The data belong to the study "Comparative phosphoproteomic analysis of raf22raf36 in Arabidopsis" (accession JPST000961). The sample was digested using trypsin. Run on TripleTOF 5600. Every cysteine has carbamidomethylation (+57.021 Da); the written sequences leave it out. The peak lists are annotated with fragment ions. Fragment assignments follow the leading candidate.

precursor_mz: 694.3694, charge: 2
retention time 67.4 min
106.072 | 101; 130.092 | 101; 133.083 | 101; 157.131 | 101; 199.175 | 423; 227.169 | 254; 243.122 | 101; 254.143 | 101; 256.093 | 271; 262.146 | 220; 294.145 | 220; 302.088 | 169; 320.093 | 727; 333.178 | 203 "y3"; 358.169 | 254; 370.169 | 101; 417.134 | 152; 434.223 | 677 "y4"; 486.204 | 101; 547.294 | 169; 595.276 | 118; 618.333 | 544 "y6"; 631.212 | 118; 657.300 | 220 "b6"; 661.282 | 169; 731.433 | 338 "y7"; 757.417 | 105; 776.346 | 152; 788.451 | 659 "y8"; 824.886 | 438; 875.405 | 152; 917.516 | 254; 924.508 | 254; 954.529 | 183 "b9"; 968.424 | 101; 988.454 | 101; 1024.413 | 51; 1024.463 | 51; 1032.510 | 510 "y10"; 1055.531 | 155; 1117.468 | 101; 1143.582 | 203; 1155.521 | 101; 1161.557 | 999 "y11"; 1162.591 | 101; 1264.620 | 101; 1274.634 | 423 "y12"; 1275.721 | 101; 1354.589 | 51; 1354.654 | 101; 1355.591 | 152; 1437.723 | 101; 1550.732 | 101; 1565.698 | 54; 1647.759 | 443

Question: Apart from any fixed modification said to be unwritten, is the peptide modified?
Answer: None.

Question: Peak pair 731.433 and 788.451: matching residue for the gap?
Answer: The gap comes to 57.018. The residue that fits is glycine (G), residue mass 57.021.

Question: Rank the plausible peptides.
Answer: ILEDEGIAITADK, 99%

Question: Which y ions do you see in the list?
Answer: y3, y4, y6, y7, y8, y10, y11 and y12.

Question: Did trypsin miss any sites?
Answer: Zero missed sites.

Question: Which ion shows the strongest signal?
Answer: Ion: y11. m/z: 1161.557. Corresponds to the last 11 residues (EDEGIAITADK), charge 1+.